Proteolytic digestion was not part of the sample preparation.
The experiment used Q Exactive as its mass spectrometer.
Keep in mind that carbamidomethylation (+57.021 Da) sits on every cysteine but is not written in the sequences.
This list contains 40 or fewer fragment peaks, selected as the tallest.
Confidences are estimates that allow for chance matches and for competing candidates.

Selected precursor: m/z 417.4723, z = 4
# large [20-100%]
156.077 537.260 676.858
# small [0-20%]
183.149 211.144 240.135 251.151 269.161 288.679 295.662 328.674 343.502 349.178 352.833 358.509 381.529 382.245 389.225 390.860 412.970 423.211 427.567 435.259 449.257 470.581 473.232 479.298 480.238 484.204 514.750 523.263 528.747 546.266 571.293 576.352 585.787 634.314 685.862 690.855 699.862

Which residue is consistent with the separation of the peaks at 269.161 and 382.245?
Between the peaks lies a gap of 113.084, matching leucine or isoleucine (L/I), for which the residue mass is 113.084.

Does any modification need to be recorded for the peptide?
No modification to report.

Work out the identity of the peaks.
156.077,y1
269.161,y2
382.245,y3
479.298,y4
576.352,y5
288.679,y5^2
389.225,y9^3
427.567,y10^3
470.581,y11^3
546.266,b8^2
699.862,b11^2
251.151,y2-H2O
240.135,b2-H2O
484.204,b4-H2O
480.238,b7-H2O^2
537.260,b8-H2O^2
585.787,b9-H2O^2
634.314,b10-H2O^2
690.855,b11-H2O^2
412.970,precursor-H2O^4
183.149,internal PI-CO
211.144,internal PI

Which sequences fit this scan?
EKEDRRYNPPIIH
Confidence in the match: confident, 99%

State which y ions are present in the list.
y1, y2, y3, y4, y5, y9, y10 and y11.

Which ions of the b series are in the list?
b8 and b11.